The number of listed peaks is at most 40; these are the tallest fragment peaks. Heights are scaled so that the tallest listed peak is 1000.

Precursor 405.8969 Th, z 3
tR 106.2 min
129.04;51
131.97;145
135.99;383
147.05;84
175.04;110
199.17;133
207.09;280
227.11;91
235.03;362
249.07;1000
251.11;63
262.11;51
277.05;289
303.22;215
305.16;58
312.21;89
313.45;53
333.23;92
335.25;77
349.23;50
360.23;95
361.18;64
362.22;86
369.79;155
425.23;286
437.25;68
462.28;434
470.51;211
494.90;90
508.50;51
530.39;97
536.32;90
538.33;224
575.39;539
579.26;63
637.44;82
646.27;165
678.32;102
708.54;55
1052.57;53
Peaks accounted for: y1 (175.04); y2 (312.21); y3 (425.23); y4 (538.33); y5 (637.44); y6 (708.54); y8^2 (470.51); y9 (1052.57); b2 (277.05); b3 (437.25); b5 (579.26); b6 (678.32); a2 (249.07); immonium Y (135.99)
Call: YIC[Carbamidomethyl]AAVLLHR - near certain
Modified residues: carbamidomethylation on C3 | Chemical formula: C55H90N16O13S | Monoisotopic mass: 1214.6594 Da | Precursor error: +7.8 ppm | Share of listed intensity explained: 45% | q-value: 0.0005 | Stretches of unproven order: none

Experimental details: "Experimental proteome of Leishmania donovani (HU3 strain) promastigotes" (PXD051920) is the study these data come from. The sample analysed here came from Leishmania donovani. Recorded for this sample: strain: HU3; material: promastigote cells; time: mid-logarithmic growth phase; medium: RPMI with 10% fetal bovine serum and hemin. Proteins were cut into peptides with trypsin. The experiment used LTQ Orbitrap Velos as its mass spectrometer. Fragment m/z values are accurate only to about 0.5.